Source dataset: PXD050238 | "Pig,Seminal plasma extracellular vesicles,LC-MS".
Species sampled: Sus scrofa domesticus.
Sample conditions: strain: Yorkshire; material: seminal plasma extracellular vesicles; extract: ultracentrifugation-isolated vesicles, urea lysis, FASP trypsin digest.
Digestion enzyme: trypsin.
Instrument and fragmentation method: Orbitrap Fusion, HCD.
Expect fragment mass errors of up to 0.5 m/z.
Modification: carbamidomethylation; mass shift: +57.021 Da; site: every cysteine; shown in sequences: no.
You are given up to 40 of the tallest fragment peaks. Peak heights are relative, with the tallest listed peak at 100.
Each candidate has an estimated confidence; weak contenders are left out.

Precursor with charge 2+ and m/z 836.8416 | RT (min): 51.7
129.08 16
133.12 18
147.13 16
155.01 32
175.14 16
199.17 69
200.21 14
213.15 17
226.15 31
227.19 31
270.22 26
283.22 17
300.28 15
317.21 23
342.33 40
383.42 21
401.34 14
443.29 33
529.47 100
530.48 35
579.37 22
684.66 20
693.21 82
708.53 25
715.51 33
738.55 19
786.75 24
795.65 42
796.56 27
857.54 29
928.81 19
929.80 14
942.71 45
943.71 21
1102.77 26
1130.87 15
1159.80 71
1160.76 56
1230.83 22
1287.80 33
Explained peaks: 175.14 = y(1) | 443.29 = b(4) | 579.37 = y(4) | 693.21 = y(12)^2 | 708.53 = y(5) | 795.65 = y(6) | 796.56 = y(6) 13C | 942.71 = y(7) | 943.71 = y(7) 13C | 1102.77 = y(8) | 1159.80 = y(9) | 1160.76 = y(9) 13C | 1230.83 = y(10) | 1287.80 = y(11)
Best candidate: [Acetyl]-MDPGAGCFSEEQFR - 99%
Modifications: acetylation on the N-terminus
Precursor error: +1.7 ppm
Bond coverage: 10 of 13
Order not fixed by the main ion series: M1-D2, E11-F13